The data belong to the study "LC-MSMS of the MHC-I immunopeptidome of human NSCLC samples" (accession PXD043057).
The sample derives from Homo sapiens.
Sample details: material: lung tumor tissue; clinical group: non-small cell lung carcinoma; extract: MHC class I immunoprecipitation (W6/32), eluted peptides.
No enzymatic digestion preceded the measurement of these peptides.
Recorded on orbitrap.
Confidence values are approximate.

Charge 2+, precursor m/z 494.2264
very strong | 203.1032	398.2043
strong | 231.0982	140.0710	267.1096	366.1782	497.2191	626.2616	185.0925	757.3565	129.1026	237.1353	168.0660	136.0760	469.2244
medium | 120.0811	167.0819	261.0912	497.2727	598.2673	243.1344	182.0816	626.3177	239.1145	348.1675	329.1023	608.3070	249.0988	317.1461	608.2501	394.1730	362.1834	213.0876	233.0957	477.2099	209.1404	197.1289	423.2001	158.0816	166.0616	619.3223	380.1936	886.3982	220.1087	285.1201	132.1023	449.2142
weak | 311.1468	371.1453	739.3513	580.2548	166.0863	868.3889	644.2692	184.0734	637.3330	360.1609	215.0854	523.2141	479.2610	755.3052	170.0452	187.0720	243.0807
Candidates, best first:
1) TEMEVHEL (99%)
Molecular formula: C41H66N10O16S
Calculated monoisotopic mass: 986.4379 Da
Precursor error: +0.4 ppm
Bonds covered: 6 of 7
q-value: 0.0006
From protein: Phosphatase and actin regulator 1 (PHACTR1, Q9C0D0)
Fragment assignments: 132.1023 y(1); 398.2043 y(3); 497.2727 y(4); 626.3177 y(5); 757.3565 y(6); 886.3982 y(7); 231.0982 b(2); 243.1344 y(2)-H2O; 380.1936 y(3)-H2O; 479.2610 y(4)-H2O; 608.3070 y(5)-H2O; 739.3513 y(6)-H2O; 868.3889 y(7)-H2O; 213.0876 b(2)-H2O; 203.1032 a(2); 348.1675 internal EVH-H2O; 360.1609 internal MEV; 366.1782 internal EVH; 497.2191 internal MEVH